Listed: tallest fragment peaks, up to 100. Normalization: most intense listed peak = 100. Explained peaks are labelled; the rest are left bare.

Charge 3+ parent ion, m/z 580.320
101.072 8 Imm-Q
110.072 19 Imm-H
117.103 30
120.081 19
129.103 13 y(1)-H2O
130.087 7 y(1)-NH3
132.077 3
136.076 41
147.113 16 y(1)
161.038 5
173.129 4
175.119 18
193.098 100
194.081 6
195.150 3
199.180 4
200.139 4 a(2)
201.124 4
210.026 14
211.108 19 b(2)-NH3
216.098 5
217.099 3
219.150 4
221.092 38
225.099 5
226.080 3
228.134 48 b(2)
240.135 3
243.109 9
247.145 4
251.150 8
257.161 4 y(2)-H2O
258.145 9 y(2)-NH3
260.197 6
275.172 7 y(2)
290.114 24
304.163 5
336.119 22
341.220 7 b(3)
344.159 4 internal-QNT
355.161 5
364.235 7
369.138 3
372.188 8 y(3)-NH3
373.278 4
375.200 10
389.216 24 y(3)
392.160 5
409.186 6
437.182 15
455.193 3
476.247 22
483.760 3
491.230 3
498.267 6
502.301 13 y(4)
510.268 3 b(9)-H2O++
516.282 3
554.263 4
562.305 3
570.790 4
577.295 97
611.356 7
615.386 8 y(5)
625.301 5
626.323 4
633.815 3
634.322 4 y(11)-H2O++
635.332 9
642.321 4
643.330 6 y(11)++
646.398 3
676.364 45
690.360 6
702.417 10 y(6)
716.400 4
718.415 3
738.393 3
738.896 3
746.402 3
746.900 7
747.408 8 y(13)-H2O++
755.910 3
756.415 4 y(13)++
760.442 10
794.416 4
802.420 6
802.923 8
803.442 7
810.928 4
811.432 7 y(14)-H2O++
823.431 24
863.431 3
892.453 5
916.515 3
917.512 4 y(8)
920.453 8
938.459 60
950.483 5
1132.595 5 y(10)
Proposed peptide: VQLLH[+15.9949]SQNTSLINQK
How sure: 0.75
Other candidates: another sequence or form, 0.25
Observed mass: 1737.938 Da

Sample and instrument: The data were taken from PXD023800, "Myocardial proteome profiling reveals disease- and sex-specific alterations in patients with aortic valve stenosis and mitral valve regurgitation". In terms of species, the sample is from Homo sapiens. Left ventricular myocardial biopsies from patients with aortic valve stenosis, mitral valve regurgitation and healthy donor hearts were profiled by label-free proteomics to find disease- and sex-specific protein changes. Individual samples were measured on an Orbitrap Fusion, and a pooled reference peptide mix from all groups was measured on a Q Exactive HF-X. The sample: run type: pooled QC; method: Q Exactive HF-X, label-free data-dependent acquisition, unfractionated. For digestion, trypsin was used. These are HCD spectra.